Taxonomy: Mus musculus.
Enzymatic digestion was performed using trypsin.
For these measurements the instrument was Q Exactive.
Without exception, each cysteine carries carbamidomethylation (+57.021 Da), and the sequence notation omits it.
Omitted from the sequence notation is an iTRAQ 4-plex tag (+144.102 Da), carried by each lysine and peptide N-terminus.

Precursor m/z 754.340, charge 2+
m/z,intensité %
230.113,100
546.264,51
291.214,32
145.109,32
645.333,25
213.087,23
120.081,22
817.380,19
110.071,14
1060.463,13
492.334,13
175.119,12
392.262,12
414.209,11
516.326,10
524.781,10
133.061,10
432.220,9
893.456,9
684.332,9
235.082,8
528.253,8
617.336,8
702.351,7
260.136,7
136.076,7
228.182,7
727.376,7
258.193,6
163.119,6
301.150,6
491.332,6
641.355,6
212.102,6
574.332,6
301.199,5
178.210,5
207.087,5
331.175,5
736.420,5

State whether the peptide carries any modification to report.
No modifications to list.

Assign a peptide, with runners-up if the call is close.
#1 DATNVGDEGGFAPN (prob. 0.99)

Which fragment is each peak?
230.113 → y2
546.264 → b4
145.109 → intact tag
645.333 → b5
213.087 → y2-NH3
120.081 → Imm-F
817.380 → b7
1060.463 → b10
414.209 → b3-H2O
133.061 → y1
432.220 → b3
528.253 → b4-H2O
617.336 → a5
702.351 → b6
260.136 → b1
301.150 → y3
212.102 → y2-H2O
331.175 → b2

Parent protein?
Gamma-enolase (Eno2, P17183), residues 203 to 216; the same sequence is also encoded elsewhere (other genes: 2).

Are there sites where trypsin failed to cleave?
The peptide contains none.

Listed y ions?
y1, y2 and y3.

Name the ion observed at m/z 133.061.
m/z 133.061 is labelled y1, which refers to the last residue (N), charge 1+.